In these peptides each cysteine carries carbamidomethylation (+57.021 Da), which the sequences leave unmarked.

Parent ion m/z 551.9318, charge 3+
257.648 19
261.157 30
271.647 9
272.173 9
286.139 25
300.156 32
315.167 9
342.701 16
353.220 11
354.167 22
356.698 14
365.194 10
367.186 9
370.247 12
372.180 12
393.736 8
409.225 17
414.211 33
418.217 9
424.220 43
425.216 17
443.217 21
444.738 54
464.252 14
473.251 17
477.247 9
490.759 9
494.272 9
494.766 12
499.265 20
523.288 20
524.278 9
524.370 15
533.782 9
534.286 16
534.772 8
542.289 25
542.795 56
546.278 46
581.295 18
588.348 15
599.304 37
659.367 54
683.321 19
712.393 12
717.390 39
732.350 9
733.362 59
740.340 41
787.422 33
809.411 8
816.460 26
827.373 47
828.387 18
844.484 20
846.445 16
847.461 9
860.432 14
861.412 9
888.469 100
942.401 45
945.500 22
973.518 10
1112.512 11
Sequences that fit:
- HPHAVGLDSGCVYGGK (prob. 99%)
Molecular formula: C71H108N22O22S
Monoisotopic mass: 1652.7729 Da
Precursor mass error: +0.4 ppm
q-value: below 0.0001
Protein match: Bis(5'-nucleosyl)-tetraphosphatase, symmetrical (MXAN_7163, Q1CWE7)
Location: 180-195
Measured neutral mass: 1652.774 Da
Residues the ladder does not order: H1-H3, G14-K16
Peak assignments: 261.157 = y(3), 271.647 = b(5)^2, 286.139 = int GLD, 300.156 = b(6)^2, 354.167 = b(3)-18, 356.698 = b(7)^2, 365.194 = int HAVG, 372.180 = b(3), 414.211 = b(8)^2, 424.220 = y(4), 443.217 = b(4), 523.288 = y(5), 524.278 = b(5)-18, 542.289 = b(5), 581.295 = b(6)-18, 599.304 = b(6), 683.321 = y(6), 712.393 = b(7), 740.340 = y(7), 809.411 = b(8)-18, 827.373 = y(8), 942.401 = y(9), 1112.512 = y(11)

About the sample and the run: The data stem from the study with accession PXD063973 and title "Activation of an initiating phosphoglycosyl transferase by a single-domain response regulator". Organism: Myxococcus xanthus DK 1622. Sample conditions: strain: DK1622 background; material: cells. The digest was prepared with trypsin. Note that the data were acquired on Orbitrap Exploris 480 with HCD fragmentation.